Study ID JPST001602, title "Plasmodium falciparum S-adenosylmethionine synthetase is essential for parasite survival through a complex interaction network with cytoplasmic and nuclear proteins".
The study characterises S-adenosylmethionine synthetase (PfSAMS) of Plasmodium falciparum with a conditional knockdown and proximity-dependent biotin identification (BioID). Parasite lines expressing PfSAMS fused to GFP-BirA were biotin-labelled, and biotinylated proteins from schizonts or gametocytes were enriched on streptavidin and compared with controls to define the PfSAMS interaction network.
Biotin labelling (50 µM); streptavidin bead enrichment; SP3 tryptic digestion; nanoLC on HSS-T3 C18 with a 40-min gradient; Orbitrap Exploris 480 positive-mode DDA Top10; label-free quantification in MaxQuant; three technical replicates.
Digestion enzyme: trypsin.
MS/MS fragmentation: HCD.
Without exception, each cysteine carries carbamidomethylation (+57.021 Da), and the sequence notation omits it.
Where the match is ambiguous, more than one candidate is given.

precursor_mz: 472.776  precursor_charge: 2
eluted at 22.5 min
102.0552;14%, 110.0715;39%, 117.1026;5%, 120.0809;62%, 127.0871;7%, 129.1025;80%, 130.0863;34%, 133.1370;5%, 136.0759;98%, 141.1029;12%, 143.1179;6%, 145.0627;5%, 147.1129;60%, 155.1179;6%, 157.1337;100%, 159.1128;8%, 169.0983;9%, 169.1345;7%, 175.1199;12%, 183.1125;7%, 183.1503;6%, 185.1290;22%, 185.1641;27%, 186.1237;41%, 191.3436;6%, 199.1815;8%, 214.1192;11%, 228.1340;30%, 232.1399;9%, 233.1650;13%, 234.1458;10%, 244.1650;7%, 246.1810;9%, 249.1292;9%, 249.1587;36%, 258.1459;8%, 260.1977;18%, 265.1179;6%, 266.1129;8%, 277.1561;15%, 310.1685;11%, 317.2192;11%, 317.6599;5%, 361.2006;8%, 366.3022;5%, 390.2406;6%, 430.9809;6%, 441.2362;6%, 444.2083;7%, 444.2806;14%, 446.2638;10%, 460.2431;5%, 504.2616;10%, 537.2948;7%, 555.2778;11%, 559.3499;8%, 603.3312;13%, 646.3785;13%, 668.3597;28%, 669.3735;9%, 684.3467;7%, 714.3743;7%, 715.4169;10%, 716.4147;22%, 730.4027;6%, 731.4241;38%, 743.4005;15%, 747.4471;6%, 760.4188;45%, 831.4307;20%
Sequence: ALNSLEAVK (0.99)
Mods: none | Calculated monoisotopic mass: 943.5338 Da | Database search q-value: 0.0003 | Precursor neutral mass: 943.537 Da | Order not shown by the fragments: A1-L2
Identified fragments:
102.06	Imm-E
129.10	y1-H2O
130.09	y1-NH3
147.11	y1
157.13	a2
185.13	b2
246.18	y2
317.22	y3
444.21	internal NSLE
446.26	y4
559.35	y5
646.38	y6
743.40	y7-NH3
760.42	y7